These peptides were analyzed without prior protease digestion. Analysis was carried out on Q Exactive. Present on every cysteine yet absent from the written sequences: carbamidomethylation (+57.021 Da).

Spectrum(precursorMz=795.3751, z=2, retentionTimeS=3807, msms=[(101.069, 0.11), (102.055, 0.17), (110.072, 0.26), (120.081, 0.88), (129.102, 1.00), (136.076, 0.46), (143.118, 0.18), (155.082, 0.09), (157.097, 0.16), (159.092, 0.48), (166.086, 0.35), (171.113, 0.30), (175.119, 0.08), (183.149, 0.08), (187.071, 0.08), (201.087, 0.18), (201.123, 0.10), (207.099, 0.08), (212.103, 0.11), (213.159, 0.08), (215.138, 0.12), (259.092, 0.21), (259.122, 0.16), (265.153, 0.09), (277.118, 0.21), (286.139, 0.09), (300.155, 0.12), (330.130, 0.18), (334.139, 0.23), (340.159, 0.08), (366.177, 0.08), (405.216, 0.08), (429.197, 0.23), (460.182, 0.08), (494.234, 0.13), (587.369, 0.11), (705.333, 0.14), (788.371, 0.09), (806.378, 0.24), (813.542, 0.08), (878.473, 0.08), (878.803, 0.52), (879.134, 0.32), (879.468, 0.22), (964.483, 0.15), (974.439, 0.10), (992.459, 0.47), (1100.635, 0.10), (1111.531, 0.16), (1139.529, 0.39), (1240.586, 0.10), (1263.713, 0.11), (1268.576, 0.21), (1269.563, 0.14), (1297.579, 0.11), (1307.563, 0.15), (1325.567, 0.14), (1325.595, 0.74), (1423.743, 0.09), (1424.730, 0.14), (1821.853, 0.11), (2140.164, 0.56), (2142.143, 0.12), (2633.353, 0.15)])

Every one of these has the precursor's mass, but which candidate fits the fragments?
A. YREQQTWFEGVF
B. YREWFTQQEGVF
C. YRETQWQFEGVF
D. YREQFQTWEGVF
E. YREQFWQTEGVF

Option A.

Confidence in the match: 99%
Annotated peaks:
102.055	imm(E)
120.081	imm(F)
136.076	imm(Y)
159.092	imm(W)
166.086	y_1
265.153	y_2
286.139	int. EGV
334.139	int. FEG
705.333	b_5
788.371	b_6-H2O
806.378	b_6
974.439	b_7-H2O
992.459	b_7
1111.531	a_8
1139.529	b_8
1268.576	b_9
1307.563	b_10-H2O
1325.595	b_10